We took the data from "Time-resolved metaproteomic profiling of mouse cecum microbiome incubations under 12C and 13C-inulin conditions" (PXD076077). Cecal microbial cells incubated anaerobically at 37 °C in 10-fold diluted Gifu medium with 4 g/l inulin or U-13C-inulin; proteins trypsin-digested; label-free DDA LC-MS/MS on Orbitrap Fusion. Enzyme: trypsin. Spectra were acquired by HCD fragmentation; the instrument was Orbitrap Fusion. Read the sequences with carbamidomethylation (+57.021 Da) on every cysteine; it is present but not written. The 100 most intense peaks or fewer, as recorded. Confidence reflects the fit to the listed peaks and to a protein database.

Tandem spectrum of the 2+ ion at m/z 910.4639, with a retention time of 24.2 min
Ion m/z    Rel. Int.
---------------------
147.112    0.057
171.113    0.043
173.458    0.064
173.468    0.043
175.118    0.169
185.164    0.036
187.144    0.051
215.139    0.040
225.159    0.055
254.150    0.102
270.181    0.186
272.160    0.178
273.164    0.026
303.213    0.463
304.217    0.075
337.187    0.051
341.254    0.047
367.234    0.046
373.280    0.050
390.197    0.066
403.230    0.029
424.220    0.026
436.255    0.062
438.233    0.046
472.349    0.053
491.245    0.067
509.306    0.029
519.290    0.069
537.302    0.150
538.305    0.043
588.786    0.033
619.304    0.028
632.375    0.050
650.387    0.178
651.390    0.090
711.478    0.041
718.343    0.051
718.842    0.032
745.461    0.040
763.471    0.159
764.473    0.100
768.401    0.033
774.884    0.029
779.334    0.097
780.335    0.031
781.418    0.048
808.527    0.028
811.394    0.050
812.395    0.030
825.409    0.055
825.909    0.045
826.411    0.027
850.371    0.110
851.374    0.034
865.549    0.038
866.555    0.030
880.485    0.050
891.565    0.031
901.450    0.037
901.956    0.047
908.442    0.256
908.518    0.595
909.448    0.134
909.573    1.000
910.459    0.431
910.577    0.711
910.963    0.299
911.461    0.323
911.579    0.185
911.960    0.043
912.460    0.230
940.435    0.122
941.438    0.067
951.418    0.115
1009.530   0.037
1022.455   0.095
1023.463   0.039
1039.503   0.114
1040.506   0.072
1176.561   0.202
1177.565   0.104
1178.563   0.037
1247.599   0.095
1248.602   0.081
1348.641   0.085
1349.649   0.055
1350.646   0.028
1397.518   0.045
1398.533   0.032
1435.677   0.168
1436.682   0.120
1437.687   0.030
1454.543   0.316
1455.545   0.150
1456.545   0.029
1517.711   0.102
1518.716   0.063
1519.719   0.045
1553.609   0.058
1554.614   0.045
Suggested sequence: GITISTAHVEYETDKR [near certain]
Mods: none
Chemical formula: C78H126N22O28
Theoretical neutral mass: 1818.9112 Da
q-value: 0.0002
Measured neutral mass: 1818.913 Da
What each peak is: 171.113 b(2); 175.118 y(1); 254.150 b(3)-18; 272.160 b(3); 273.164 b(3) 13C; 303.213 y(2); 304.217 y(2) 13C; 367.234 b(4)-18; 519.290 y(4); 588.786 y(9)^2; 718.343 y(12)^2; 718.842 y(12)^2 13C; 774.884 y(13)^2; 781.418 b(8); 811.394 y(6); 812.395 y(6) 13C; 825.409 y(14)^2; 825.909 y(14)^2 13C; 826.411 y(14)^2 13C2; 880.485 b(9); 901.450 parent-18^2; 901.956 parent-17^2; 910.459 parent^2; 910.963 parent^2 13C; 911.461 parent^2 13C2; 911.960 parent^2 13C3; 940.435 y(7); 941.438 y(7) 13C; 1009.530 b(10); 1039.503 y(8); 1040.506 y(8) 13C; 1176.561 y(9); 1177.565 y(9) 13C; 1178.563 y(9) 13C2; 1247.599 y(10); 1248.602 y(10) 13C; 1348.641 y(11); 1349.649 y(11) 13C; 1350.646 y(11) 13C2; 1435.677 y(12); 1436.682 y(12) 13C; 1437.687 y(12) 13C2; 1517.711 b(14); 1518.716 b(14) 13C; 1519.719 b(14) 13C2